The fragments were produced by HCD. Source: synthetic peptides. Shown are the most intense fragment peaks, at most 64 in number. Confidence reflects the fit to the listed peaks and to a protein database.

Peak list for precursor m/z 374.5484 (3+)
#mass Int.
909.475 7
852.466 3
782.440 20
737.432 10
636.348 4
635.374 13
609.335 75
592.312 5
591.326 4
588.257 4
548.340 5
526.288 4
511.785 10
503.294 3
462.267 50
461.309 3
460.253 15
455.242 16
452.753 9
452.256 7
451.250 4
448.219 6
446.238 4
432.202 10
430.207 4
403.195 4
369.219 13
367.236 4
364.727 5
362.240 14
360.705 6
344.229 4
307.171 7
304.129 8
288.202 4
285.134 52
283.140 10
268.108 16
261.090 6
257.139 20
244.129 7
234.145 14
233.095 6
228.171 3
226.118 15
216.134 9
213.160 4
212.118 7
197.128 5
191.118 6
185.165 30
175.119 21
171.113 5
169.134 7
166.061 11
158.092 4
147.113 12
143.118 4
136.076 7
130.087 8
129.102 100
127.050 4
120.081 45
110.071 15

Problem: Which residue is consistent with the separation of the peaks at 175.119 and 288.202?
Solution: That is a gap of 113.083, so it matches leucine or isoleucine (L/I) (residue mass 113.084).

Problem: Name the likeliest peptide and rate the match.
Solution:
1. VLGDKFSSLR	99%

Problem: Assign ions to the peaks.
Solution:
mz,ion
175.12,y1
288.20,y2
462.27,y4
609.34,y5
737.43,y6
369.22,y6++
909.48,y8
455.24,y8++
511.79,y9++
213.16,b2
158.09,y1-NH3
591.33,y5-H2O
592.31,y5-NH3
360.71,y6-NH3++
446.24,y8-H2O++
185.17,a2
448.22,internal GDKF
120.08,imm F

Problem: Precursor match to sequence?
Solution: The deviation from the calculated m/z of 374.5486 is -0.6 ppm.

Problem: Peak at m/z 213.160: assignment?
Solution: mz=213.160; ion=b2; description=the first 2 residues (VL), charge 1+

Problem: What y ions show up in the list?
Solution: y1, y2, y4, y5, y6, y8 and y9.